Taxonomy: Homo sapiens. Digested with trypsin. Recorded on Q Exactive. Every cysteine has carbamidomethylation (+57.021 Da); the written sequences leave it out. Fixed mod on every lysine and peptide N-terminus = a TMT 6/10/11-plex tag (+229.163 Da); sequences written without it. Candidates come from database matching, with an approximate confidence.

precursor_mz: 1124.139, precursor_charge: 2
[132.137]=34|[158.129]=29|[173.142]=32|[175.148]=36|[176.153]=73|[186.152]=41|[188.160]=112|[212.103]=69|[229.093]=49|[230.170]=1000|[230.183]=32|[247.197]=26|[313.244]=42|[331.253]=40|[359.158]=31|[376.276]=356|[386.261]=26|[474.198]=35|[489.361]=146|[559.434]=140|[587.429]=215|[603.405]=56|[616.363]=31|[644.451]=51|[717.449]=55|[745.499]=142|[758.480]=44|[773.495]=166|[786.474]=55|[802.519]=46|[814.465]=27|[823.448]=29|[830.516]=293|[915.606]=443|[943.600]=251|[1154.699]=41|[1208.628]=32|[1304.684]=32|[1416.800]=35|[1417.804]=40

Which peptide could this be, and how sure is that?
KGEGLPNFDNNNIK
Chance of being right: 0.99
Close rivals: none found

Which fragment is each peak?
intact tag	230.170
a(5)	915.606
y(1)	376.276
b(4)	830.516
b(5)	943.600
b(1)	587.429
b(3)	773.495
y(2)	489.361
a(3)	745.499
a(1)	559.434
int(PN)	212.103
y(3)	603.405
y(4)	717.449
b(2)	644.451
int(NN)	229.093
a(4)	802.519
b(7)	1154.699
b(9) isotope	1417.804
int(PNFD)	474.198
b(9)	1416.800
y(9)	1304.684
y(5)-NH3	814.465

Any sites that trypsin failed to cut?
It contains 1, located after K1.

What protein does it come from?
DnaJ homolog subfamily B member 11 (DNAJB11, Q9UBS4), residues 302 to 315.

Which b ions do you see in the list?
b1, b2, b3, b4, b5, b7 and b9.